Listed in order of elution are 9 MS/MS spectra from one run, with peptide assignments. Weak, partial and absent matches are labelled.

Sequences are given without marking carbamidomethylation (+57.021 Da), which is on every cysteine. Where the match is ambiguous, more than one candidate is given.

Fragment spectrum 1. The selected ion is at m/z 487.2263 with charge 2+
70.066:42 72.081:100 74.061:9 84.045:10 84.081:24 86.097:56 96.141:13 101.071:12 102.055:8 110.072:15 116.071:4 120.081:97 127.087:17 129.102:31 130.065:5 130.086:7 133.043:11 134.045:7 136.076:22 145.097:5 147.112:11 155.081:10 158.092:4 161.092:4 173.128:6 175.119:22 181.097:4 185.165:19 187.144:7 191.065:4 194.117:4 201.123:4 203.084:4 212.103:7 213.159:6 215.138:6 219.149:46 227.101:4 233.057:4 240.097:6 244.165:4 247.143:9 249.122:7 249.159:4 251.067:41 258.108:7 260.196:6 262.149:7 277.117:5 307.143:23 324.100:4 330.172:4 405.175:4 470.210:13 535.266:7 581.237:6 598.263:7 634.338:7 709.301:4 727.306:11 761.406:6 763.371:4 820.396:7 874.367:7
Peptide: VFEQYCK
Probability: 95%
Next best: none
Modified residues: only the fixed ones; Monoisotopic mass: 972.4375 Da; Intensity explained: 56%; Order not shown by the fragments: none
Peak identities: 72.081 is imm V, 84.045 is imm E-H2O, 84.081 is imm K-NH3, 101.071 is imm Q, 102.055 is imm E, 120.081 is imm F, 129.102 is y1-H2O, 130.086 is y1-NH3, 133.043 is imm C(cam), 136.076 is imm Y, 147.112 is y1, 219.149 is a2, 240.097 is EQ-H2O internal, 247.143 is b2, 249.122 is FE-CO internal, 258.108 is EQ internal, 277.117 is FE internal, 307.143 is y2, 324.100 is YC internal, 405.175 is FEQ internal, 470.210 is y3, 581.237 is y4-NH3, 598.263 is y4, 709.301 is y5-H2O, 727.306 is y5, 874.367 is y6

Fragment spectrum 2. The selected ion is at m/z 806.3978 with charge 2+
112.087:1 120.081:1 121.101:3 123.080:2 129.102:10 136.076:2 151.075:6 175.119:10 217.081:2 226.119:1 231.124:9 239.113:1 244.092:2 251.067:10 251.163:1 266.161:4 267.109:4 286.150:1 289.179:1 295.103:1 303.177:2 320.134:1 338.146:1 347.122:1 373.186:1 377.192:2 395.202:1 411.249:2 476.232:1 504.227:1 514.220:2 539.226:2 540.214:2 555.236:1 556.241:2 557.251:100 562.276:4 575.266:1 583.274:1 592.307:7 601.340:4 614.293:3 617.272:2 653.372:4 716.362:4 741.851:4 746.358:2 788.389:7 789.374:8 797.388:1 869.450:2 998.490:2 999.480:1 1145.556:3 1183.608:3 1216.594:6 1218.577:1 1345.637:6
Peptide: KHEAFETDLEVHR selected as M+1
Probability: 99%
Next best: none
Modified residues: none; Monoisotopic mass: 1609.7849 Da; Intensity explained: 18%; Order not shown by the fragments: T7-D8, L9-E10, V11-H12
Peak identities: 112.087 is imm R-NH3, 120.081 is imm F, 175.119 is y1, 266.161 is b2, 377.192 is b3-H2O, 395.202 is b3, 411.249 is y3, 653.372 is y5, 741.851 is y12++, 797.388 is prec-NH3++, 869.450 is y7, 998.490 is y8, 1145.556 is y9, 1216.594 is y10, 1345.637 is y11

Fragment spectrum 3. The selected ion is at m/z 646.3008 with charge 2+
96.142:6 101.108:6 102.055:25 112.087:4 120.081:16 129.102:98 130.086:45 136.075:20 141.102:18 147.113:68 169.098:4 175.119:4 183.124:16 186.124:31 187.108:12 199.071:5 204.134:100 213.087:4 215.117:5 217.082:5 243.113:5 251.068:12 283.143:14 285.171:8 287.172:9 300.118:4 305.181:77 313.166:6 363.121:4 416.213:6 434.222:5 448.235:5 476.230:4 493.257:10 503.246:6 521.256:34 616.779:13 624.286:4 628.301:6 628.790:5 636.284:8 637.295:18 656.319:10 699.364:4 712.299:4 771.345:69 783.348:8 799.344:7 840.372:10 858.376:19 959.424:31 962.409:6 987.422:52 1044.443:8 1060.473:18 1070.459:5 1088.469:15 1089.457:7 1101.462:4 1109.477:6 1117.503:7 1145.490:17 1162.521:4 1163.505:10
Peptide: (+26.02)-RFYYDSETGK
Probability: 90%
Next best: none
Modified residues: an acetaldehyde adduct on the N-terminus; Monoisotopic mass: 1290.5881 Da; Intensity explained: 84%; Order not shown by the fragments: none
Peak identities: 101.108 is imm K, 102.055 is imm E, 112.087 is imm R-NH3, 120.081 is imm F, 129.102 is y1-H2O, 130.086 is y1-NH3, 136.075 is imm Y, 147.113 is y1, 183.124 is b1, 186.124 is y2-H2O, 187.108 is y2-NH3, 199.071 is SE-H2O internal, 204.134 is y2, 217.082 is SE internal, 287.172 is y3-H2O, 305.181 is y3, 313.166 is b2-NH3, 416.213 is y4-H2O, 434.222 is y4, 476.230 is b3-NH3, 493.257 is b3, 503.246 is y5-H2O, 521.256 is y5, 636.284 is y6, 637.295 is prec-H2O++, 656.319 is b4, 771.345 is b5, 799.344 is y7, 840.372 is b6-H2O, 858.376 is b6, 959.424 is a7, 962.409 is y8, 987.422 is b7, 1060.473 is a8, 1070.459 is b8-H2O, 1088.469 is b8, 1109.477 is y9, 1145.490 is b9

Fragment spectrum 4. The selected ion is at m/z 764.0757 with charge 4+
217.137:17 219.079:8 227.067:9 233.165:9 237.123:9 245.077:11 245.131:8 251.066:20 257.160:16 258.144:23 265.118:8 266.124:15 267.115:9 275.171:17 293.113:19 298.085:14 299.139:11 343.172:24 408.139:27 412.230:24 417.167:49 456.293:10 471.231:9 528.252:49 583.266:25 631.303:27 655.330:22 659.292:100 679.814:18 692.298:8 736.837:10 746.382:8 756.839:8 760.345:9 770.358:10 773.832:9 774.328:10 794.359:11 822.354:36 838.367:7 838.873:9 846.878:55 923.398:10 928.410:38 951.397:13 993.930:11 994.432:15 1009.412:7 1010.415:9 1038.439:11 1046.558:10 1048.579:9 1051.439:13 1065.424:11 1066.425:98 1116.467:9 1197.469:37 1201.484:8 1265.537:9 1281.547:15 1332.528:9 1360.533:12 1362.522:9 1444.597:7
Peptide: RADQGMYEDMYYGNPYRGDN(+0.98)GWHQK selected as M+1
Probability: 90%
Next best: none
Modified residues: deamidation on N20; Monoisotopic mass: 3051.2664 Da; Intensity explained: 68%; Order not shown by the fragments: R1-D3, Y12-G13, P15-D19, G21-W22, Q24-K25
Peak identities: 227.067 is ED-H2O internal, 245.077 is ED internal, 257.160 is y2-H2O, 258.144 is y2-NH3, 265.118 is YE-CO internal, 266.124 is HQ internal, 275.171 is y2, 293.113 is YE internal, 343.172 is b3, 408.139 is YED internal, 412.230 is y3, 471.231 is b4, 528.252 is b5, 655.330 is y5, 659.292 is b6, 679.814 is y11++, 736.837 is y12++, 756.839 is y13-NH3++, 770.358 is y6, 794.359 is a7, 822.354 is b7, 838.367 is y14-NH3++, 838.873 is y14-NH3++ M+1, 846.878 is y14++, 923.398 is a8, 928.410 is y15++, 951.397 is b8, 993.930 is y16++, 994.432 is y16++ M+1, 1051.439 is y17++, 1066.425 is b9, 1197.469 is b10, 1332.528 is a11, 1360.533 is b11

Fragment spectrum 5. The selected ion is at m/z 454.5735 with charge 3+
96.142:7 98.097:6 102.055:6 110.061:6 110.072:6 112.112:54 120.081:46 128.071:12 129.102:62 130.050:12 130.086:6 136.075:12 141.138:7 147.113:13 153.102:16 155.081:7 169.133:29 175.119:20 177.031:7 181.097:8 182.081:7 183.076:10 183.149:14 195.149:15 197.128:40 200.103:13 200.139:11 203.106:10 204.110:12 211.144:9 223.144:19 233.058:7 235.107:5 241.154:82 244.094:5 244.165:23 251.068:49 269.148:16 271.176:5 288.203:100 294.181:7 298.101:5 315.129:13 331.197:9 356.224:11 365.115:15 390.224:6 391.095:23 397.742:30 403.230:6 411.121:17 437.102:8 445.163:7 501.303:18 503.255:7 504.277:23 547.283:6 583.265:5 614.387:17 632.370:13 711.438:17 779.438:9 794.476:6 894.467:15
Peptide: (+26.02)-EIAQDFKTDLR
Probability: 80%
Next best: none
Peak identities: 102.055 is imm E, 120.081 is imm F, 128.071 is a1, 175.119 is y1, 241.154 is a2, 269.148 is b2, 271.176 is y2-NH3, 288.203 is y2, 315.129 is AQD internal, 390.224 is y6++, 403.230 is y3, 503.255 is y8-NH3++, 504.277 is y4, 547.283 is y9++, 583.265 is b5, 632.370 is y5, 779.438 is y6, 894.467 is y7

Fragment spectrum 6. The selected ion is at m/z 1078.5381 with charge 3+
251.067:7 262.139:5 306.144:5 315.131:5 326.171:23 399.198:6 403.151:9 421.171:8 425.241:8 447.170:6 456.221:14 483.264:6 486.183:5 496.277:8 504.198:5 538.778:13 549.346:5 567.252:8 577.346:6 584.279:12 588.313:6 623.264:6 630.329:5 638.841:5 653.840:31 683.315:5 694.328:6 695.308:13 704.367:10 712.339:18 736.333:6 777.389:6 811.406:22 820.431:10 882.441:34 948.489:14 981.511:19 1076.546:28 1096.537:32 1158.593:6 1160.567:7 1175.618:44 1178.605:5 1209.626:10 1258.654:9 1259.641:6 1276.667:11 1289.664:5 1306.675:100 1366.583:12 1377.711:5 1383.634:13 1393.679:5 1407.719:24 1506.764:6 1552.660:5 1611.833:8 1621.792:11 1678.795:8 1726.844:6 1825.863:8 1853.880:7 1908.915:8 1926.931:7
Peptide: VLLNHGGEQQVTTEDGFTPIDVAVQQGHDK selected as M+1
Probability: 99%
Next best: none
Modified residues: none; Monoisotopic mass: 3231.5796 Da; Intensity explained: 85%; Order not shown by the fragments: V1-H5, G6-E8, D29-K30
Peak identities: 262.139 is y2, 306.144 is GFT internal, 315.131 is GEQ internal, 326.171 is PID internal, 399.198 is y3, 421.171 is DGFT internal, 425.241 is PIDV internal, 447.170 is TTED internal, 456.221 is y4, 496.277 is PIDVA internal, 538.778 is b10++, 567.252 is y5-NH3, 577.346 is b5, 584.279 is y5, 588.313 is b11++, 630.329 is b12-NH3++, 638.841 is b12++, 653.840 is y12++, 694.328 is y6-H2O, 695.308 is y6-NH3, 704.367 is y13++, 712.339 is y6, 811.406 is y7, 820.431 is b8, 882.441 is y8, 948.489 is b9, 981.511 is y9, 1076.546 is b10, 1096.537 is y10, 1158.593 is b11-NH3, 1175.618 is b11, 1209.626 is y11, 1258.654 is b12-H2O, 1259.641 is b12-NH3, 1276.667 is b12, 1289.664 is y12-NH3, 1306.675 is y12, 1377.711 is b13, 1407.719 is y13, 1506.764 is b14, 1611.833 is y15, 1621.792 is b15, 1678.795 is b16, 1726.844 is y16, 1825.863 is b17, 1908.915 is b18-H2O, 1926.931 is b18

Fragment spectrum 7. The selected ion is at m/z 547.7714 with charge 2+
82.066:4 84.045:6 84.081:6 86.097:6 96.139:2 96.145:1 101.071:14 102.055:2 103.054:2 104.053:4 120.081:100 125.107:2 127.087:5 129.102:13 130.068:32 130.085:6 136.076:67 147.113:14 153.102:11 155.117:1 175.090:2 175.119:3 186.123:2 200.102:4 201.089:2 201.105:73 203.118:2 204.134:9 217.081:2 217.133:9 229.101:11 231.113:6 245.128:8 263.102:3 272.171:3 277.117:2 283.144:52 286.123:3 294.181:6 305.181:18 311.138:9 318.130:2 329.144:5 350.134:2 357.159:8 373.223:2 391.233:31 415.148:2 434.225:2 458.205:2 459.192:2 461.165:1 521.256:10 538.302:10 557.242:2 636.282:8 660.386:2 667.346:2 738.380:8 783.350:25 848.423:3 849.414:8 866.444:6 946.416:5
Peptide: (+26.02)-AMQAEFPFK
Probability: 85%
Next best: none
Modified residues: an acetaldehyde adduct on the N-terminus; Monoisotopic mass: 1093.5267 Da; Intensity explained: 59%; Order not shown by the fragments: A1-M2
Peak identities: 84.045 is imm E-H2O, 84.081 is imm K-NH3, 101.071 is imm Q, 102.055 is imm E, 104.053 is imm M, 120.081 is imm F, 129.102 is y1-H2O, 130.085 is y1-NH3, 147.113 is y1, 200.102 is QA internal, 201.105 is a2, 217.133 is FP-CO internal, 229.101 is b2, 245.128 is FP internal, 277.117 is EF internal, 294.181 is y2, 311.138 is QAE-H2O internal, 329.144 is QAE internal, 357.159 is b3, 373.223 is y3-H2O, 391.233 is y3, 538.302 is y4, 557.242 is b5, 667.346 is y5, 738.380 is y6, 783.350 is b7-H2O, 848.423 is y7-H2O, 849.414 is y7-NH3, 866.444 is y7

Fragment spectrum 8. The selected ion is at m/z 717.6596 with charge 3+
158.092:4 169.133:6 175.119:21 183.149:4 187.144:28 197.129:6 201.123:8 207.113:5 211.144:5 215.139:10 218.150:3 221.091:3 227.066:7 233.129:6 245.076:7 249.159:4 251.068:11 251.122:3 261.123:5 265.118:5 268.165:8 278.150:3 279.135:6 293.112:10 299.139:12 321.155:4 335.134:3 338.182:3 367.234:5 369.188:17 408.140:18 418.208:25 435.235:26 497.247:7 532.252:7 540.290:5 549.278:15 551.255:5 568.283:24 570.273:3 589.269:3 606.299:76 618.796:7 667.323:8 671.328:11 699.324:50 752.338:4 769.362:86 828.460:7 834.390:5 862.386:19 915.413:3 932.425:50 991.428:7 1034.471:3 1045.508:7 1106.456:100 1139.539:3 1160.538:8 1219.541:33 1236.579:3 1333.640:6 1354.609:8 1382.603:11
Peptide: (+26.02)-RADQAMYEDLYYGNPYR
Probability: 80%
Next best: none
Peak identities: 158.092 is y1-NH3, 175.119 is y1, 221.091 is YG internal, 227.066 is ED-H2O internal, 233.129 is PY-CO internal, 245.076 is ED internal, 261.123 is PY internal, 265.118 is YE-CO internal, 293.112 is YE internal, 321.155 is y2-NH3, 335.134 is YGN internal, 338.182 is y2, 369.188 is b3, 408.140 is YED internal, 418.208 is y3-NH3, 435.235 is y3, 497.247 is b4, 532.252 is y4-NH3, 540.290 is a5, 549.278 is y4, 551.255 is b5-NH3, 568.283 is b5, 589.269 is y5-NH3, 606.299 is y5, 671.328 is a6, 699.324 is b6, 752.338 is y6-NH3, 769.362 is y6, 834.390 is a7, 862.386 is b7, 932.425 is y7, 991.428 is b8, 1045.508 is y8, 1106.456 is b9, 1160.538 is y9, 1219.541 is b10, 1354.609 is a11, 1382.603 is b11

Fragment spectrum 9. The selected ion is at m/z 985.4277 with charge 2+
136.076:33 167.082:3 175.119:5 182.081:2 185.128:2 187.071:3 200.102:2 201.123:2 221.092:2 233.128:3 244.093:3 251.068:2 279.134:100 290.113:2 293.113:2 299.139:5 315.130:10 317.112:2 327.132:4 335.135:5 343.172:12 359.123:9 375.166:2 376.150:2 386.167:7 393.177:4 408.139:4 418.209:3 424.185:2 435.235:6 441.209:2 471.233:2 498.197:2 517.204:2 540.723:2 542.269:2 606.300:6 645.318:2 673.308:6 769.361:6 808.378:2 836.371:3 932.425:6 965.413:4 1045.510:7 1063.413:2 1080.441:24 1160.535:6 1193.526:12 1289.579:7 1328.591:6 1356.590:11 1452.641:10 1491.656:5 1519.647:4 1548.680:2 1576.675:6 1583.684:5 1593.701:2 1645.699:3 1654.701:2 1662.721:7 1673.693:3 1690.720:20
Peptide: ADQAMYEDLYYGNPYR selected as M+1
Probability: 99%
Next best: none
Modified residues: none; Monoisotopic mass: 1967.8360 Da; Intensity explained: 31%; Order not shown by the fragments: A1-D2, G12-N13, P14-Y15
Peak identities: 136.076 is imm Y, 175.119 is y1, 187.071 is b2, 315.130 is b3, 335.135 is YGN internal, 375.166 is NPY internal, 386.167 is b4, 408.139 is YED internal, 418.209 is y3-NH3, 435.235 is y3, 498.197 is YYGN internal, 517.204 is b5, 606.300 is y5, 769.361 is y6, 932.425 is y7, 1045.510 is y8, 1160.535 is y9, 1289.579 is y10, 1452.641 is y11, 1583.684 is y12

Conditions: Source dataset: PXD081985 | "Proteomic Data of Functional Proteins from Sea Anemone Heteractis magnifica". Proteins of the sea anemone Heteractis magnifica tentacle and column were profiled by integrating transcriptome and shotgun proteomics to catalogue venom and functional protein families. This deposit holds tissue proteome runs; the tissues were compared descriptively. Tissue lysed in urea buffer with protease inhibitors, 10 kDa ultrafiltration, TCEP reduction, iodoacetamide alkylation, acetone precipitation, trypsin digestion, C18 desalting; Easy-nanoLC 1200 with Q Exactive Plus, positive mode, HCD data-dependent acquisition. Conditions of this sample: organism: Heteractis magnifica; material: tentacle tissue. The sample was digested using trypsin. The data were collected using HCD fragmentation.